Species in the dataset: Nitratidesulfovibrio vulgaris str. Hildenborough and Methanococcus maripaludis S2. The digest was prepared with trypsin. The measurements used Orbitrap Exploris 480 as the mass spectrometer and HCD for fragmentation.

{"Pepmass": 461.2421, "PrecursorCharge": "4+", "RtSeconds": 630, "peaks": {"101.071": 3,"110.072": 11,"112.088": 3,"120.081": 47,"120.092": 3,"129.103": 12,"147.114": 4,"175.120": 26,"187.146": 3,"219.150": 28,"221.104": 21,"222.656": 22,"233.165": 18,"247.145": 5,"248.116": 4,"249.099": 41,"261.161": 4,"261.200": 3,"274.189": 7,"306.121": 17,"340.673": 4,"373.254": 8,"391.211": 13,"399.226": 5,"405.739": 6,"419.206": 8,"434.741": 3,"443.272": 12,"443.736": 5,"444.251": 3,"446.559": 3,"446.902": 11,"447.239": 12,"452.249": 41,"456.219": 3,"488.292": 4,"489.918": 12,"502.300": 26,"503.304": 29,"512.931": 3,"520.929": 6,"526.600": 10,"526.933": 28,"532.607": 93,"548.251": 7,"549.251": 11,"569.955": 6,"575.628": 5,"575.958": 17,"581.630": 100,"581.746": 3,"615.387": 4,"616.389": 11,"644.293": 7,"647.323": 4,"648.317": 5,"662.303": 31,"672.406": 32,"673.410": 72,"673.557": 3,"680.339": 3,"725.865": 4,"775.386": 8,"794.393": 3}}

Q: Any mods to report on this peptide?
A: Modifications to report: none.

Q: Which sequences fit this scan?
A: VFQENREAATHDLRR
How sure: high

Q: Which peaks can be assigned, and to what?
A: immonium Q at 101.071; immonium H at 110.072; immonium R-NH3 at 112.088; immonium F at 120.081; y1 at 175.120; a2 at 219.150; y3²⁺ at 222.656; b2 at 247.145; y6²⁺ at 399.226; y7²⁺ at 434.741; y11³⁺ at 446.902; y11³⁺ 13C at 447.239; y12³⁺ at 489.918; y13³⁺ at 532.607; y14³⁺ at 581.630; y12-NH3²⁺ at 725.865

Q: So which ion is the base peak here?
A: That's y14³⁺ at m/z 581.630, in other words the last 14 residues (FQENREAATHDLRR), charge 3+.

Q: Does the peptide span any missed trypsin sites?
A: No cut occurred after R6 and R14, so the count is 2.

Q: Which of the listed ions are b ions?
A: b2.

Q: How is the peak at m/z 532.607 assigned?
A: Identity of m/z 532.607: y13³⁺ - the last 13 residues (QENREAATHDLRR), charge 3+.